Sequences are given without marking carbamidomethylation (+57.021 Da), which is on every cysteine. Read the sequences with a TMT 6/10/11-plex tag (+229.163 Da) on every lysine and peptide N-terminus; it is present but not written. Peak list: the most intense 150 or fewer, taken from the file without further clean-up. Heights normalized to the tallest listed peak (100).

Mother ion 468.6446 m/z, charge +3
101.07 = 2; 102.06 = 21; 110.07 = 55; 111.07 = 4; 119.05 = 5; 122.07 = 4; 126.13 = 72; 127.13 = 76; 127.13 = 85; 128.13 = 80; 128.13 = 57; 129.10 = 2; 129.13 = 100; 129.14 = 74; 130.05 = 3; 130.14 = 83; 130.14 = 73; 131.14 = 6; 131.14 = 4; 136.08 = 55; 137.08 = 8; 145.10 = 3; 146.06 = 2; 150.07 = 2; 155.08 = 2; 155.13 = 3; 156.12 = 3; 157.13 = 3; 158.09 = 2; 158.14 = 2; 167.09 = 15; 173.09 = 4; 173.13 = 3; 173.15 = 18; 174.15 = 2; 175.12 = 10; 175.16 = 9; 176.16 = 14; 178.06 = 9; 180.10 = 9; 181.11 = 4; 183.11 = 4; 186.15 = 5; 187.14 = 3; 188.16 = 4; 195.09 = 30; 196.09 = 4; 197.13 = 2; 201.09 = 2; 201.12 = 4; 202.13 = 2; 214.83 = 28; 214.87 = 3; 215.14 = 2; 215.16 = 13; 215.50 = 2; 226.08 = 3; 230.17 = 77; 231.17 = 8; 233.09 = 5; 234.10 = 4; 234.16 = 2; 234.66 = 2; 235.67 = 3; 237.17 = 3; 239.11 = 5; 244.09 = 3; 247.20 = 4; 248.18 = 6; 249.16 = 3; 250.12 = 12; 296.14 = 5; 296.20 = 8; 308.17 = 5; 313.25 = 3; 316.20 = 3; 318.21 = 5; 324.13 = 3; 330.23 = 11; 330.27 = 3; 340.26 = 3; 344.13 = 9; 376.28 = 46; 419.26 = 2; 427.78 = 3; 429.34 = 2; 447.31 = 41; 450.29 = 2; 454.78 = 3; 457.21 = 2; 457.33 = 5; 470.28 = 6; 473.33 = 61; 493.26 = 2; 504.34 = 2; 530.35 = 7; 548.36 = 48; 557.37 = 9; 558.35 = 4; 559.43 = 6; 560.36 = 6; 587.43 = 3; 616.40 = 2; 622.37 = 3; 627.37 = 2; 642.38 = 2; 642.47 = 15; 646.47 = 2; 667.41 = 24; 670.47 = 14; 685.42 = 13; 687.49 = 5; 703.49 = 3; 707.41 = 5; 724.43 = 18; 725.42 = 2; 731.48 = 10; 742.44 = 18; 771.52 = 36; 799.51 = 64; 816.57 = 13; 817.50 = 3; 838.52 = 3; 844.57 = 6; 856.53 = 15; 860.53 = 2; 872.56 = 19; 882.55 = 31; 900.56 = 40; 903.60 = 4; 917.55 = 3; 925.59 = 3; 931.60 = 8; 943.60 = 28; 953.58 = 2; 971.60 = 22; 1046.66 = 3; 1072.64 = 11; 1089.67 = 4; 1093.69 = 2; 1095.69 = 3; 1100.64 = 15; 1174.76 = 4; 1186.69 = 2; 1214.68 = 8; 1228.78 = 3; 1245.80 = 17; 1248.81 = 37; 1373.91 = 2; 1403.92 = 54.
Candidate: KSGISPK
Est. probability: 90%
Elemental formula: C55[13C]12H117N12[15N]3O16; Monoisotopic mass: 1402.9116 Da; Mass error: +0.2 ppm; Intensity explained: 47%; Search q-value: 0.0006; Protein: Protein polybromo-1 (PBRM1, Q86U86); Position in protein: 644-650; Stretches of unproven order: S2-G3
What each peak is:
* 126.13 = reporter
* 127.13 = reporter
* 127.13 = reporter
* 128.13 = reporter
* 128.13 = reporter
* 129.13 = reporter
* 129.14 = reporter
* 130.14 = reporter
* 130.14 = reporter
* 131.14 = reporter
* 131.14 = reporter
* 230.17 = cleaved tag
* 231.17 = cleaved tag M+1
* 237.17 = y2^2
* 376.28 = y1
* 473.33 = y2
* 559.43 = a1
* 560.36 = y3
* 587.43 = b1
* 646.47 = a2
* 703.49 = a3
* 731.48 = b3
* 816.57 = a4
* 817.50 = y6
* 844.57 = b4
* 903.60 = a5
* 931.60 = b5
* 1403.92 = parent

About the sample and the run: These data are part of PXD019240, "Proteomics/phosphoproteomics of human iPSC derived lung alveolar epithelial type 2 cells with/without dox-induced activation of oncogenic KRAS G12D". organism=Homo sapiens. Cleaved with trypsin. Note that the instrument was Q Exactive HF-X. Fragments with a clear isotope pattern were recalculated as singly charged ions.